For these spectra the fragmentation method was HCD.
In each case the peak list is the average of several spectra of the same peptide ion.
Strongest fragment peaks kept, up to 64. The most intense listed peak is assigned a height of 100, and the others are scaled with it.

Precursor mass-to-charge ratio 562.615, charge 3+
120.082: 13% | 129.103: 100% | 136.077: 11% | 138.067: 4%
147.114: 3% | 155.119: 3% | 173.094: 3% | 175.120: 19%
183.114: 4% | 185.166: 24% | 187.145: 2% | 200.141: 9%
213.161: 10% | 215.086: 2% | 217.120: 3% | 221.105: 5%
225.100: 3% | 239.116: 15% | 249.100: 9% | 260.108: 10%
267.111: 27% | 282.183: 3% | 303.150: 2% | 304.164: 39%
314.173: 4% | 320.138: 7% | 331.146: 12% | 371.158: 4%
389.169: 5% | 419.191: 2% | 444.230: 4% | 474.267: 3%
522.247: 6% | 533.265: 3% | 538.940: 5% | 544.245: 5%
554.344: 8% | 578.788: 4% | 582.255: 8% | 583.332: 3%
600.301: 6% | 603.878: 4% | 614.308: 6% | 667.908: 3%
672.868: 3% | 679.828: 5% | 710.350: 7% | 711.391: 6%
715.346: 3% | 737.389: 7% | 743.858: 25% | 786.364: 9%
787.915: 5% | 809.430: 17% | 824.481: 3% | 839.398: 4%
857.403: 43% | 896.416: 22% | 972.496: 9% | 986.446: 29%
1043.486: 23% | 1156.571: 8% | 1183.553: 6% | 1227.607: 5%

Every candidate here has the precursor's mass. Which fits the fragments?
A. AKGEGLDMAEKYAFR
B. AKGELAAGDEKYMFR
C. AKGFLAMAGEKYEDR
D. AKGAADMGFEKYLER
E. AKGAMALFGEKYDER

E

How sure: very high, 99%
Peaks accounted for:
120.082,b3-18^2
136.077,immonium Y
175.120,y1
183.114,b2-17
200.141,b2
260.108,GAM internal
304.164,y2
331.146,GAMA internal
419.191,y3
522.247,y8^2
538.940,y14^3
578.788,y9^2
582.255,y4
614.308,y10^2
679.828,y11^2
710.350,y5
715.346,y12^2
743.858,y13^2
839.398,y6
896.416,y7
1043.486,y8
1156.571,y9
1227.607,y10